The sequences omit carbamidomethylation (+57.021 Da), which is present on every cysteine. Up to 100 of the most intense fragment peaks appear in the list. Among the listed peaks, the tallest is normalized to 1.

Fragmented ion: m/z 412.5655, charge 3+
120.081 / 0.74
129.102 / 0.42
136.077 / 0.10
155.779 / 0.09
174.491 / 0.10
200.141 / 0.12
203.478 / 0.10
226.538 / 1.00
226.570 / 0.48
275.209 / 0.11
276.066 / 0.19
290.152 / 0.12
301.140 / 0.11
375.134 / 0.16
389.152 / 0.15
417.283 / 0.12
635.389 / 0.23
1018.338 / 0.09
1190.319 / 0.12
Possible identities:
* VCDLLAFAAKK (fairly high, 90%)
Mods: only the fixed ones; Chemical formula: C56H94N14O15S; Mass error: +0.2 ppm; Measured neutral mass: 1234.675 Da; Residues whose order the peaks leave open: V1-D3, A6-F7
Identified fragments:
m/z 275.209: y2
m/z 417.283: y4
m/z 635.389: y6
m/z 375.134: b3
m/z 129.102: y1-H2O
m/z 290.152: internal-AFA
m/z 389.152: internal-CDL
m/z 120.081: immonium F

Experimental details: Sample organism: Fomitopsis pinicola. For digestion, trypsin was used. Measurements were performed with Orbitrap Exploris 480 as the instrument.